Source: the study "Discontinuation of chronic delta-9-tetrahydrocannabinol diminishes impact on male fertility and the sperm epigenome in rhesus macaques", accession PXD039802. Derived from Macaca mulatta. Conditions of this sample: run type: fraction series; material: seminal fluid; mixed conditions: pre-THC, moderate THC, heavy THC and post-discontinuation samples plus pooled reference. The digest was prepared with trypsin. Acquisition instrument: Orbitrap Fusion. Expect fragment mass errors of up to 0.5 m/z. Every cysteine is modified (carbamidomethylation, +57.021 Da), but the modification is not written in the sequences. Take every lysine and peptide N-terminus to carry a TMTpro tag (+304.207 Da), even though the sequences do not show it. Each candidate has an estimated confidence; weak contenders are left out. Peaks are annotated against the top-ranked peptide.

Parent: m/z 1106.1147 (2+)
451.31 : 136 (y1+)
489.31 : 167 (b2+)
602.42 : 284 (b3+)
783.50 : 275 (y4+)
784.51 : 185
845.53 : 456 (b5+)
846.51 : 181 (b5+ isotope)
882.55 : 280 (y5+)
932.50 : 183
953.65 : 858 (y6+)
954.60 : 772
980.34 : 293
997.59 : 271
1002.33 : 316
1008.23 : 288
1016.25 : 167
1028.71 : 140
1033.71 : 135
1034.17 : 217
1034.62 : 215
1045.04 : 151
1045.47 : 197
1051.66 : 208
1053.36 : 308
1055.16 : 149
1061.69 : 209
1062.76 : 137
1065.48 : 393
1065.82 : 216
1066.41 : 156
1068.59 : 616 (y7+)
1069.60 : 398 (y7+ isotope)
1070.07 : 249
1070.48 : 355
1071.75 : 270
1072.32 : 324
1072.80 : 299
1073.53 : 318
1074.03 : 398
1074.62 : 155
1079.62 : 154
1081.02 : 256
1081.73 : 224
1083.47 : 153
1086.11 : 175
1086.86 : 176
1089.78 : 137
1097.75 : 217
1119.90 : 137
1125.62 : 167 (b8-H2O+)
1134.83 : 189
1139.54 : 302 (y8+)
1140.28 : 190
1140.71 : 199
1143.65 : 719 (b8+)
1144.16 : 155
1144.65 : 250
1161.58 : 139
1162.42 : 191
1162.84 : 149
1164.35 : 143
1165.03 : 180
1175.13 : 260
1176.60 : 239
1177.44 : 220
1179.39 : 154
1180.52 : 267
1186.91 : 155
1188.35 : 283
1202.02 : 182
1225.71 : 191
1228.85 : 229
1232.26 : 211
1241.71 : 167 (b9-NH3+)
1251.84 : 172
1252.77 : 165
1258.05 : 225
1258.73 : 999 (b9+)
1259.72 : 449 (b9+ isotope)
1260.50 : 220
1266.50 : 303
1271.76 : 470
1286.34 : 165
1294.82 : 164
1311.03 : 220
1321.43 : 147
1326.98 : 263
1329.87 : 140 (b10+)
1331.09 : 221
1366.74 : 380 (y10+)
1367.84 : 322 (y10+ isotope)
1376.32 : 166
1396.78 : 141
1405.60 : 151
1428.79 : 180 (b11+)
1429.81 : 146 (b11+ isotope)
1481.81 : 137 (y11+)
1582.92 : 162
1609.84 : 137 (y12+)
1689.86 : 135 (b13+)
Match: ALLQDNIADAVTCAK
Confidence: 99%
PTMs: only the fixed ones
Molecular formula: C83[13C]14H165N21[15N]4O30S
Calculated mass: 2210.2226 Da
Explained intensity: 32%
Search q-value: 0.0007
Source protein: Lysozyme C (LYZ, P30201)
Position in protein: 101-115
Species: Macaca mulatta
Observed mass: 2210.215 Da